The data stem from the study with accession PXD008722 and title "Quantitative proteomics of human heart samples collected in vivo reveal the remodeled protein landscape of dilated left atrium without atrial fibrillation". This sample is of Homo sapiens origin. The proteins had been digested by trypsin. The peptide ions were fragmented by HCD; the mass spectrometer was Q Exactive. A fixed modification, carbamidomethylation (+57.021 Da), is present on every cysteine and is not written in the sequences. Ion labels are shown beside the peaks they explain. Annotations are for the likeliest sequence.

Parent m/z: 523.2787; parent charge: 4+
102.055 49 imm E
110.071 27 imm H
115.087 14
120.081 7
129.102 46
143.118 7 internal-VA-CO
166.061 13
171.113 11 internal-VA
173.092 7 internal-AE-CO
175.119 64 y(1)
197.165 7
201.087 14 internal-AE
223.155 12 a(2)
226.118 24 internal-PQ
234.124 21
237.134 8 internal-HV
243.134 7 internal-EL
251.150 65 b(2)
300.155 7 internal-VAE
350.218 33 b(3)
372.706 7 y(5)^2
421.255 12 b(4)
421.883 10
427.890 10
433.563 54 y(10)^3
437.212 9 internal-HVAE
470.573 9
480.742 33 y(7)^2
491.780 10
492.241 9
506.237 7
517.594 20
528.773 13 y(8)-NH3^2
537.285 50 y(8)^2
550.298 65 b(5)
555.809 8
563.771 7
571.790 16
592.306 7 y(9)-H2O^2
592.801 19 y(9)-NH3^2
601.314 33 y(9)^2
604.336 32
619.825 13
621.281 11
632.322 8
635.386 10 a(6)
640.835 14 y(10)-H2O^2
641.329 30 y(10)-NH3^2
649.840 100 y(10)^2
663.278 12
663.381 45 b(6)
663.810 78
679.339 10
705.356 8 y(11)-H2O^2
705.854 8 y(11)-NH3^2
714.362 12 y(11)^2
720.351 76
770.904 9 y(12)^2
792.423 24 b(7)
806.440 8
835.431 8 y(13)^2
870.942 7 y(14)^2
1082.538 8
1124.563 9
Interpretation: LHVAELEPQISERPCRR (firm)
Monoisotopic mass: 2089.0851 Da
Precursor error: +0.3 ppm
Share of listed intensity explained: 66%
Bonds covered: 11 of 16
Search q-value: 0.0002
Observed mass: 2089.086 Da